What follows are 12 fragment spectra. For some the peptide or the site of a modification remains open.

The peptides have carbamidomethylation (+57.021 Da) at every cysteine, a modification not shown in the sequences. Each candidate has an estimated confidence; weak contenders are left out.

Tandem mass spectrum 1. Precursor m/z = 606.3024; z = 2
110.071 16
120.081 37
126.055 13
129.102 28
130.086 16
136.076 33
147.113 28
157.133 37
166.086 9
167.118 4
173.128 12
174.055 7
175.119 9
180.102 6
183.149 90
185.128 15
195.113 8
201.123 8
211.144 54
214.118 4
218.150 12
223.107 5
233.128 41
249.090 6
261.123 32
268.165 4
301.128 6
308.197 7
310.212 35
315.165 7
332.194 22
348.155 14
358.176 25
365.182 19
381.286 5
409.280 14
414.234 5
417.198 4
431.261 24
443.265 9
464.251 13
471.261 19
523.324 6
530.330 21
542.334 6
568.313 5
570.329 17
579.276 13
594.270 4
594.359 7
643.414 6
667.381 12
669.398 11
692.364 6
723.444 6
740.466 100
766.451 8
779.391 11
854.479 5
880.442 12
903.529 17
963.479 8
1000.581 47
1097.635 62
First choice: ALM(+15.99)TSLDVW(+31.99)K
Est. probability: 90%
Theoretical neutral mass: 1210.5904 Da; Precursor neutral mass: 1210.590 Da; Order not fixed by the main ion series: A1-L2
Labelled peaks: 129.102 [y1-H2O] | 130.086 [y1-NH3] | 147.113 [y1] | 157.133 [a2] | 167.118 [b2-H2O] | 185.128 [b2] | 268.165 [b3-CH4SO] | 348.155 [y2-NH3] | 365.182 [y2] | 464.251 [y3] | 579.276 [y4] | 692.364 [y5] | 779.391 [y6] | 880.442 [y7] | 963.479 [y8-CH4SO]

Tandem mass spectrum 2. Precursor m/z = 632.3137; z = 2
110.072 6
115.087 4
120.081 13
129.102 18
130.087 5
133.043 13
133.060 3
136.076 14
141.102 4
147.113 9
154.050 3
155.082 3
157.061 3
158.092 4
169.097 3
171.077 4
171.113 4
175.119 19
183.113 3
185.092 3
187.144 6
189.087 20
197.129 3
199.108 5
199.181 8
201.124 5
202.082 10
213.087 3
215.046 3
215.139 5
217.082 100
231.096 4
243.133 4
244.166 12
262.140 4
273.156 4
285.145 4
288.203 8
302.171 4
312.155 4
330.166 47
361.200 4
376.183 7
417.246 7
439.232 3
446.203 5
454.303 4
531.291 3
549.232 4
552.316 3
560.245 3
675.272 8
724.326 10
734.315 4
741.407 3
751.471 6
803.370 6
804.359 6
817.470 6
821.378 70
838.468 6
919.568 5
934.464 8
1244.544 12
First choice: SELLPTGW(+3.99)NDK
Est. probability: 90%
Theoretical neutral mass: 1262.6143 Da; Precursor neutral mass: 1262.613 Da; Order not fixed by the main ion series: S1-E2, T6-W8
Labelled peaks: 129.102 [y1-H2O] | 130.087 [y1-NH3] | 147.113 [y1] | 171.113 [internal-PT-CO] | 189.087 [a2] | 199.108 [internal-PT] | 215.139 [internal-EL-CO] | 217.082 [b2] | 243.133 [internal-EL] | 262.140 [y2] | 302.171 [a3] | 312.155 [b3-H2O] | 330.166 [b3] | 376.183 [y3] | 446.203 [internal-PTGW(+3.99)] | 549.232 [y4-NH3] | 560.245 [internal-PTGW(+3.99)N] | 675.272 [internal-PTGW(+3.99)ND] | 724.326 [y6] | 803.370 [y7-H2O] | 804.359 [y7-NH3] | 821.378 [y7] | 934.464 [y8]

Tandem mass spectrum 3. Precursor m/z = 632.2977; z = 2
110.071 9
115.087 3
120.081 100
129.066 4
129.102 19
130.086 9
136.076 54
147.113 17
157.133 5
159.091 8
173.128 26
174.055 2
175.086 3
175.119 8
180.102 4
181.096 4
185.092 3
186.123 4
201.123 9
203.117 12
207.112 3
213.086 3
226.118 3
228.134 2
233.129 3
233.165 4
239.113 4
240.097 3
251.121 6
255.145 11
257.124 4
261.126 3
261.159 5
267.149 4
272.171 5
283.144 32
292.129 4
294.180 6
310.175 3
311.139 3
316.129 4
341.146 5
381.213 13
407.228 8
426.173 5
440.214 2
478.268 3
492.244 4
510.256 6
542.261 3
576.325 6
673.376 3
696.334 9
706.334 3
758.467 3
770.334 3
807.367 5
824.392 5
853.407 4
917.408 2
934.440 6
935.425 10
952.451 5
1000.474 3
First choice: FYQQWESFK selected as M+1
Est. probability: 99%
Theoretical neutral mass: 1261.5768 Da; Precursor neutral mass: 1262.581 Da (M+1 peak); Order not fixed by the main ion series: F1-Y2
Labelled peaks: 120.081 [immonium F] | 129.102 [y1-H2O] | 130.086 [y1-NH3] | 136.076 [immonium Y] | 147.113 [y1] | 159.091 [immonium W] | 257.124 [internal-QQ] | 283.144 [a2] | 292.129 [internal-YQ] | 294.180 [y2] | 311.139 [b2] | 316.129 [internal-WE] | 381.213 [y3] | 492.244 [y4-H2O] | 510.256 [y4] | 696.334 [y5] | 807.367 [y6-NH3] | 824.392 [y6] | 934.440 [y7-H2O] | 935.425 [y7-NH3] | 952.451 [y7]

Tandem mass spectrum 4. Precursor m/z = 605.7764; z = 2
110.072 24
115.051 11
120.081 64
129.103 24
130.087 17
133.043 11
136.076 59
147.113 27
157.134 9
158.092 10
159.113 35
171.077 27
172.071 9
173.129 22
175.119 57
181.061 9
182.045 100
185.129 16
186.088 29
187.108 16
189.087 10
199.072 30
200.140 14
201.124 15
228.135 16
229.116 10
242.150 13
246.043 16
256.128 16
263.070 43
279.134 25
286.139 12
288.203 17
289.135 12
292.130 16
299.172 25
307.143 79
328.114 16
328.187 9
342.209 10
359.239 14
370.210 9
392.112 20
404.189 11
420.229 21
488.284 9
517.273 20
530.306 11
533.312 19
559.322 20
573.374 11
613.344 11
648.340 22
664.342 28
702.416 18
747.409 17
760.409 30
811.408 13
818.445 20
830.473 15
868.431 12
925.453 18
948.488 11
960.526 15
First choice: DM(+15.99)EAVDLLCK selected as M+1
Est. probability: 90%
Theoretical neutral mass: 1208.5417 Da; Precursor neutral mass: 1209.538 Da (M+1 peak); Order not fixed by the main ion series: D1-M2
Labelled peaks: 129.103 [y1-H2O] | 130.087 [y1-NH3] | 133.043 [immonium C(cam)] | 147.113 [y1] | 199.072 [b2-CH4SO] | 263.070 [b2] | 286.139 [internal-AVD] | 289.135 [y2-H2O] | 307.143 [y2] | 328.114 [b3-CH4SO] | 328.187 [internal-VDL] | 392.112 [b3] | 420.229 [y3] | 533.312 [y4] | 648.340 [y5] | 747.409 [y6] | 818.445 [y7]

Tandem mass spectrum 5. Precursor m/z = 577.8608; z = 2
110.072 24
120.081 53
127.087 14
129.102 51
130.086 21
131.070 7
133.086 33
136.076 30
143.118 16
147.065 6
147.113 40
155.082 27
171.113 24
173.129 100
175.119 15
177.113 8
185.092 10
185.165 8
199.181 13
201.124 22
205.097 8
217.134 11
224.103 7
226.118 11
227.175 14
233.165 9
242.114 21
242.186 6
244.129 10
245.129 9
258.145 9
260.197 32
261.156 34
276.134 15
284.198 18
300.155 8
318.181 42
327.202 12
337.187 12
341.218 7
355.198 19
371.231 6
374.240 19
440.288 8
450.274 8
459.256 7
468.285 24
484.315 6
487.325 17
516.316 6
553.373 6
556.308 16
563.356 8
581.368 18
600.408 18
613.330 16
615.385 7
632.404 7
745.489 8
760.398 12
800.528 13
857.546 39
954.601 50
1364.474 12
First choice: SLPGSILLLNK
Est. probability: 99%
Theoretical neutral mass: 1153.7071 Da; Precursor neutral mass: 1153.707 Da; Order not fixed by the main ion series: S1-L2, S5-I6
Labelled peaks: 129.102 [y1-H2O] | 130.086 [y1-NH3] | 147.113 [y1] | 173.129 [a2] | 201.124 [b2] | 224.103 [internal-PGS-H2O] | 242.114 [internal-PGS] | 244.129 [y2-NH3] | 258.145 [internal-GSI] | 261.156 [y2] | 327.202 [a4] | 337.187 [b4-H2O] | 341.218 [internal-LLN] | 355.198 [b4] | 371.231 [internal-GSIL] | 374.240 [y3] | 468.285 [internal-PGSIL] | 487.325 [y4] | 581.368 [internal-PGSILL] | 600.408 [y5] | 800.528 [y7] | 857.546 [y8] | 954.601 [y9]

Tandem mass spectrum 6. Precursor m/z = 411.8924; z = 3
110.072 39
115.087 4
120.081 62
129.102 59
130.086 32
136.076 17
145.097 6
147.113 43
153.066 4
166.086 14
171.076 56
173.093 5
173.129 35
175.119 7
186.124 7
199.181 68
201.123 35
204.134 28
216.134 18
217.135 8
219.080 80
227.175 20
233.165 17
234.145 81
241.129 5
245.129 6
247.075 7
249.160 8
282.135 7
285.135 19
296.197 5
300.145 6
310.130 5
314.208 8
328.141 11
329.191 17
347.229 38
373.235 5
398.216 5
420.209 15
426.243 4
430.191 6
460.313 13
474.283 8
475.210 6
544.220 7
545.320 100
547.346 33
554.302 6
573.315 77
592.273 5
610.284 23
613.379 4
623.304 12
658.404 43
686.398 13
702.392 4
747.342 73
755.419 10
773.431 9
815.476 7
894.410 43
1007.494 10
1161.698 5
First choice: ILLFHW(+3.99)SEGK
Est. probability: 90%
Theoretical neutral mass: 1232.6554 Da; Precursor neutral mass: 1232.655 Da; Order not fixed by the main ion series: S7-E8
Labelled peaks: 110.072 [immonium H] | 120.081 [immonium F] | 129.102 [y1-H2O] | 130.086 [y1-NH3] | 147.113 [y1] | 186.124 [y2-H2O] | 199.181 [a2] | 204.134 [y2] | 227.175 [b2] | 398.216 [internal-LFH] | 420.209 [y4] | 475.210 [internal-FHW(+3.99)] | 592.273 [y5-H2O] | 610.284 [y5] | 747.342 [y6] | 894.410 [y7] | 1007.494 [y8]

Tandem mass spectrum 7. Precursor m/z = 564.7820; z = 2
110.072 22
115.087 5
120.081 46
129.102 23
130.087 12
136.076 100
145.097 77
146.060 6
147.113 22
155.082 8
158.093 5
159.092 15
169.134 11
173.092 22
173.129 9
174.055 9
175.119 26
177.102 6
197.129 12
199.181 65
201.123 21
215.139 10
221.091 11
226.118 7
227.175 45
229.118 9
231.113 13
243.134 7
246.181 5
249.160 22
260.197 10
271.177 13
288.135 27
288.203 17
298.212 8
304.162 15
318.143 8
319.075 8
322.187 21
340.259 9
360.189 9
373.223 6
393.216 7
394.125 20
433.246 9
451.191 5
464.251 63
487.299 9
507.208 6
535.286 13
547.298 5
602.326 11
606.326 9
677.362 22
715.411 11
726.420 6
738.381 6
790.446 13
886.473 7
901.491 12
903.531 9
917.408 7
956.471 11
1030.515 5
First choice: TADDYLW(+3.99)LK
Est. probability: 65%
Other possibilities: something else (35%)
Precursor neutral mass: 1127.549 Da
Labelled peaks: 129.102 [y1-H2O] | 130.087 [y1-NH3] | 136.076 [immonium Y] | 145.097 [a2] | 147.113 [y1] | 155.082 [b2-H2O] | 159.092 [immonium W] | 173.092 [b2] | 260.197 [y2] | 394.125 [internal-DDY] | 433.246 [y3-NH3] | 507.208 [internal-DDYL] | 726.420 [y5] | 956.471 [y7]

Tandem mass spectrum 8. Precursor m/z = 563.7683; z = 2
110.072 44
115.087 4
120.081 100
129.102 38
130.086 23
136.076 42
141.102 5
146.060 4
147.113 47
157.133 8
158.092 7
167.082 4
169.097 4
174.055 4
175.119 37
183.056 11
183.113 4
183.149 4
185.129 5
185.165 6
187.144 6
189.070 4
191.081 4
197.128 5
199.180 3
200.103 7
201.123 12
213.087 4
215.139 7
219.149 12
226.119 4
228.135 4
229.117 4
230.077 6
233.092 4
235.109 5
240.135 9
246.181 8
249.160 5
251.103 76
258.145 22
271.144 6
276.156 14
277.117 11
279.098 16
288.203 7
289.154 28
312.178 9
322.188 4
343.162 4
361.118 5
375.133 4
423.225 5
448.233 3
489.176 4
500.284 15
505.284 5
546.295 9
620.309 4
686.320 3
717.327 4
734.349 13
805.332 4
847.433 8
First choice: DYLNDMQVK selected as M+1
Est. probability: 99%
Theoretical neutral mass: 1124.5172 Da; Precursor neutral mass: 1125.522 Da (M+1 peak); Order not fixed by the main ion series: D1-Y2, M6-Q7
Labelled peaks: 129.102 [y1-H2O] | 130.086 [y1-NH3] | 136.076 [immonium Y] | 147.113 [y1] | 246.181 [y2] | 251.103 [a2] | 279.098 [b2] | 343.162 [internal-LND] | 361.118 [internal-NDM] | 375.133 [internal-DMQ] | 489.176 [internal-NDMQ] | 505.284 [y4] | 620.309 [y5] | 717.327 [y6-NH3] | 734.349 [y6] | 847.433 [y7]

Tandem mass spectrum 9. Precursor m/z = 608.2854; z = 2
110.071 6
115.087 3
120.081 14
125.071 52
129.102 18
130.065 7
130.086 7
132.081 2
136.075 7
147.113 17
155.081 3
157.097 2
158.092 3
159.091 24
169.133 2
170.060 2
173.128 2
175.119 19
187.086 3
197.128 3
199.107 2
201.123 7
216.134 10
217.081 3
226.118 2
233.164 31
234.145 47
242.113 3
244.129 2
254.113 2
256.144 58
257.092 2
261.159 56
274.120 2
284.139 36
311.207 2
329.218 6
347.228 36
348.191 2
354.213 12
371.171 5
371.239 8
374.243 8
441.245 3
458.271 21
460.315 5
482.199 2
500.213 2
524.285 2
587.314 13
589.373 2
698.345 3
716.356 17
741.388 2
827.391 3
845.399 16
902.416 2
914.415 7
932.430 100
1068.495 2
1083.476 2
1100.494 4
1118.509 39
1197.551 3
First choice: PWSEEESPVR
Est. probability: 99%
Theoretical neutral mass: 1214.5568 Da; Precursor neutral mass: 1214.556 Da; Order not fixed by the main ion series: P8-V9
Labelled peaks: 158.092 [y1-NH3] | 159.091 [immonium W] | 169.133 [internal-PV-CO] | 175.119 [y1] | 197.128 [internal-PV] | 217.081 [internal-SE] | 256.144 [a2] | 274.120 [internal-WS] | 284.139 [b2] | 354.213 [y3-NH3] | 371.171 [b3] | 371.239 [y3] | 441.245 [y4-NH3] | 458.271 [y4] | 482.199 [b4-H2O] | 500.213 [b4] | 587.314 [y5] | 698.345 [y6-H2O] | 716.356 [y6] | 827.391 [y7-H2O] | 845.399 [y7] | 914.415 [y8-H2O] | 932.430 [y8] | 1100.494 [y9-H2O] | 1118.509 [y9]

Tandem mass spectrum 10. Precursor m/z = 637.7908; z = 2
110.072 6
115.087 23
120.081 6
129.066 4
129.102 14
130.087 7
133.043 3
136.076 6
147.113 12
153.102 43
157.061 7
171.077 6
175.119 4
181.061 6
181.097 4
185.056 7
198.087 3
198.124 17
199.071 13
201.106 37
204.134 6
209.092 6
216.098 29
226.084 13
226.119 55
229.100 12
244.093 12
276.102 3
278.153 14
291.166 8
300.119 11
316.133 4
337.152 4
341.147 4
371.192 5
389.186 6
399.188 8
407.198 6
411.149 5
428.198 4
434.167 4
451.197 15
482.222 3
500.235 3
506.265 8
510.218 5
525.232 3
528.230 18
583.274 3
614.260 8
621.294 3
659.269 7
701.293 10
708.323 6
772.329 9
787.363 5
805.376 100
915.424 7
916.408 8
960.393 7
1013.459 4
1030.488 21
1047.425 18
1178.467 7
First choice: NEPQPSDVEMK selected as M+1
Est. probability: 99%
Theoretical neutral mass: 1272.5656 Da; Precursor neutral mass: 1273.567 Da (M+1 peak); Order not fixed by the main ion series: N1-E2
Labelled peaks: 129.102 [y1-H2O] | 130.087 [y1-NH3] | 147.113 [y1] | 216.098 [a2] | 226.084 [b2-H2O] | 244.093 [b2] | 278.153 [y2] | 300.119 [internal-PSD] | 341.147 [b3] | 389.186 [y3-H2O] | 399.188 [internal-PSDV] | 407.198 [y3] | 451.197 [b4-H2O] | 506.265 [y4] | 525.232 [internal-PQPSD] | 528.230 [internal-PSDVE] | 621.294 [y5] | 659.269 [internal-PSDVEM] | 708.323 [y6] | 787.363 [y7-H2O] | 805.376 [y7] | 915.424 [y8-H2O] | 916.408 [y8-NH3] | 1013.459 [y9-NH3] | 1030.488 [y9]

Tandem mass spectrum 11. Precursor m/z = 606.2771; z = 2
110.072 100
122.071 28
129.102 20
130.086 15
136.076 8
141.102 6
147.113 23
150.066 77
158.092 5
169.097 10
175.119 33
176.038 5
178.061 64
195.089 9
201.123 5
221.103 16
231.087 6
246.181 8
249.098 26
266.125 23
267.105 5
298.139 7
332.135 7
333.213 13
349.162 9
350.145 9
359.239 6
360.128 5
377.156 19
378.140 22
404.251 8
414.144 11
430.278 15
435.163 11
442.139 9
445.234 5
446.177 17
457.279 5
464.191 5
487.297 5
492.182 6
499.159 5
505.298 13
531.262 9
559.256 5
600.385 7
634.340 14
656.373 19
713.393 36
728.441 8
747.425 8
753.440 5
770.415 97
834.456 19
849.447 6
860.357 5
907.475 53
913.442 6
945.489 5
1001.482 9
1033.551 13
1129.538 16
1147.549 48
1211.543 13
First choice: (+27.99)-M(+15.99)EHGGPEAAIR
Est. probability: 90%
Theoretical neutral mass: 1210.5401 Da; Precursor neutral mass: 1210.540 Da; Order not fixed by the main ion series: P6-E7, A9-I10
Labelled peaks: 110.072 [immonium H] | 158.092 [y1-NH3] | 175.119 [y1] | 176.038 [b1] | 298.139 [internal-PEA] | 349.162 [internal-HGGP] | 359.239 [y3] | 378.140 [b3-CH4SO] | 414.144 [a3] | 430.278 [y4] | 435.163 [b4-CH4SO] | 442.139 [b3] | 445.234 [y9-H2O^2] | 492.182 [b5-CH4SO] | 499.159 [b4] | 656.373 [y6] | 713.393 [y7] | 770.415 [y8] | 860.357 [b9-CH4SO] | 907.475 [y9] | 1211.543 [parent]

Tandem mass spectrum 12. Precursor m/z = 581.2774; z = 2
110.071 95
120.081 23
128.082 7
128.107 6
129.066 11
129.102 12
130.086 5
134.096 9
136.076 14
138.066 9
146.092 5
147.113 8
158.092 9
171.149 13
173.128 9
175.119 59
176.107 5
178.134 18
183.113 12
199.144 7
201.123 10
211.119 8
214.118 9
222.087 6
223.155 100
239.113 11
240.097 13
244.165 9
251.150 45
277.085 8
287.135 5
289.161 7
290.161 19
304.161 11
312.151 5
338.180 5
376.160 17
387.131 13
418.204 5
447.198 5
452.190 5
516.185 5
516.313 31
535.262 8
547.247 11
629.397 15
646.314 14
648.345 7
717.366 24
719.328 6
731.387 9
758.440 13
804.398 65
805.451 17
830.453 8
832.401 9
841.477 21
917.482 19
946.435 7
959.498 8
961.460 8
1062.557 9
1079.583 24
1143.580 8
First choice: VNNWVEENR selected as M+2
Est. probability: 85%
Other possibilities: something else (15%)
Theoretical neutral mass: 1158.5418 Da; Precursor neutral mass: 1160.540 Da (M+2 peak); Order not fixed by the main ion series: V1-N2
Labelled peaks: 158.092 [y1-NH3] | 175.119 [y1] | 214.118 [b2] | 289.161 [y2] | 418.204 [y3] | 547.247 [y4] | 646.314 [y5] | 832.401 [y6] | 946.435 [y7]

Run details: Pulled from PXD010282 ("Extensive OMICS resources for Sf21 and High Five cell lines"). Species listed for the study: Spodoptera frugiperda and Trichoplusia ni. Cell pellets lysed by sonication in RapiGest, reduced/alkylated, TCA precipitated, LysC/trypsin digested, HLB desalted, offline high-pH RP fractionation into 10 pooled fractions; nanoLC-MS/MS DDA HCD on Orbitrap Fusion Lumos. The enzyme used for digestion was trypsin. Processing: isotope clusters collapsed and converted to charge 1; other peaks left as measured.